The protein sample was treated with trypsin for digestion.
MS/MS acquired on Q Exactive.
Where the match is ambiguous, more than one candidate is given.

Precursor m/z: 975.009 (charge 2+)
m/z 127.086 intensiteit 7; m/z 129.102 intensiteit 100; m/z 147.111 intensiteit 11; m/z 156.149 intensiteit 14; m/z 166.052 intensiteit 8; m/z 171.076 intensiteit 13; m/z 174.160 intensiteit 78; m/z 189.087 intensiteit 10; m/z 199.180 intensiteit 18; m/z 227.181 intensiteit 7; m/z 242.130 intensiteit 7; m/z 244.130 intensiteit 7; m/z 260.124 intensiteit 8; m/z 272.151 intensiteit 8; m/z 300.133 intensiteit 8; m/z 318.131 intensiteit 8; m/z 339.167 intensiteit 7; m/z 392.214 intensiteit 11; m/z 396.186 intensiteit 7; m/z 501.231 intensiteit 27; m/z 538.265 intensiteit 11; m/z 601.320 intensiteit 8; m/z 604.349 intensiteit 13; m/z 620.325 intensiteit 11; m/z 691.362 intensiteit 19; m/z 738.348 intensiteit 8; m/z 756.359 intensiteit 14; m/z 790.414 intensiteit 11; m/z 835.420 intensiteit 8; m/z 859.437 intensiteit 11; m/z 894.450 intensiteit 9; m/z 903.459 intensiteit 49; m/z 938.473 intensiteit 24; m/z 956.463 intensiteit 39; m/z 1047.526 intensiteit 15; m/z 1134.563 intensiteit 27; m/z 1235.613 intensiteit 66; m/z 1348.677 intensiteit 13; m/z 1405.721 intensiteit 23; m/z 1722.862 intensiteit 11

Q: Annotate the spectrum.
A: y1-H2O 129.102 | y12 1235.613 | y11 1134.563 | y14 1405.721 | y7 691.362 | a2 199.180 | y10 1047.526 | y6 620.325 | y4 392.214 | y1 147.111 | internal-SET 318.131 | b6 601.320

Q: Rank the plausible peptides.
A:
#1 IISETGITSEQVADISSAK, probability 99%

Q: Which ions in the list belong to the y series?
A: y1, y4, y6, y7, y10, y11, y12 and y14.

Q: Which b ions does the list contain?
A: b6.

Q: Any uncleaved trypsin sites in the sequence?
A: None.

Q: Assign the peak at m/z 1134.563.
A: Ion: y11. m/z: 1134.563. Corresponds to the last 11 residues (SEQVADISSAK), charge 1+.